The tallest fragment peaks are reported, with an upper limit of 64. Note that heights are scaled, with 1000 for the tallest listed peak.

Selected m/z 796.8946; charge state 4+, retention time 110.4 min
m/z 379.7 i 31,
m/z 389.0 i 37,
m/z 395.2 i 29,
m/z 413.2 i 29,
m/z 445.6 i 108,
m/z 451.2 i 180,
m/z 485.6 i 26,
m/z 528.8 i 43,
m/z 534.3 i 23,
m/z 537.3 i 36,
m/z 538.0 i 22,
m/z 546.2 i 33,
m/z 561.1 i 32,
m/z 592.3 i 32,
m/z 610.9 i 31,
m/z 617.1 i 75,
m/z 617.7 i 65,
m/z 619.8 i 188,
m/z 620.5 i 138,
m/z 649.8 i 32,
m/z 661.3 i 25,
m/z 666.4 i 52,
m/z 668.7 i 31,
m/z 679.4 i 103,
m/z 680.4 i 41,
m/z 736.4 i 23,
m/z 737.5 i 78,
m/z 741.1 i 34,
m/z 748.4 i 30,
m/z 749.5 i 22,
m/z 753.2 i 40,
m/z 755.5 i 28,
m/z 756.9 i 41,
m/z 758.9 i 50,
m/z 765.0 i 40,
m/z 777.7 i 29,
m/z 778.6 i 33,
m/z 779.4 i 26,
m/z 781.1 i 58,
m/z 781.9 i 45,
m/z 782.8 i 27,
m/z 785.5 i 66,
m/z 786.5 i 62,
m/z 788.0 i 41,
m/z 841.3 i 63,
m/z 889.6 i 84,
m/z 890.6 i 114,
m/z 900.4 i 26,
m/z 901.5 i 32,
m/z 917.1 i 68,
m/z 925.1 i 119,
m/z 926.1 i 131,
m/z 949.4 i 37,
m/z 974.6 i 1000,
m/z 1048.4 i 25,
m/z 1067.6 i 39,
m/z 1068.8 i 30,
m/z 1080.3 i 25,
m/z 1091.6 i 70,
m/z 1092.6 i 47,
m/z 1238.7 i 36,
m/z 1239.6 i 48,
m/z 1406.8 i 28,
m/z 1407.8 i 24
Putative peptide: (tmtpro)-SVTSPISDFPAPPPYSAVS(ph)PPPEAFSR, leaning, 80%; alternatively (tmtpro)-SVTSPISDFPAPPPYSAVSPPPEAFS(ph)R, doubtful, 5%
Localization is not certain.
Species: Mus musculus
Peaks accounted for for the leading candidate: b6++ (445.6), y8++ (451.2), y11++ or b9++ (619.8), b4 (679.4), b4 iso1 (680.4), b6 (889.6), y8 (900.4), y18-H3PO4++ or y17++ (925.1), b16++ (974.6), y9 (1067.6), b8 (1091.6), b8 iso1 (1092.6), b9 (1238.7), b22-H3PO4++ (1239.6), b11 (1406.8), b11 iso1 (1407.8)

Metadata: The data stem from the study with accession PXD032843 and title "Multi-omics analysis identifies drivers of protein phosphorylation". Taxon: Mus musculus. Sample conditions: strain: Collaborative Cross strains (mixed in multiplex); material: kidney; treatment: fasted 6 hours; extract: Fe-NTA phosphopeptide enrichment; multiplexed samples: male and female mice of 58 Collaborative Cross strains plus pooled reference. Proteins were cut into peptides with trypsin. Fragmentation type: CID. The fragment scans are low resolution (about ±0.5 m/z).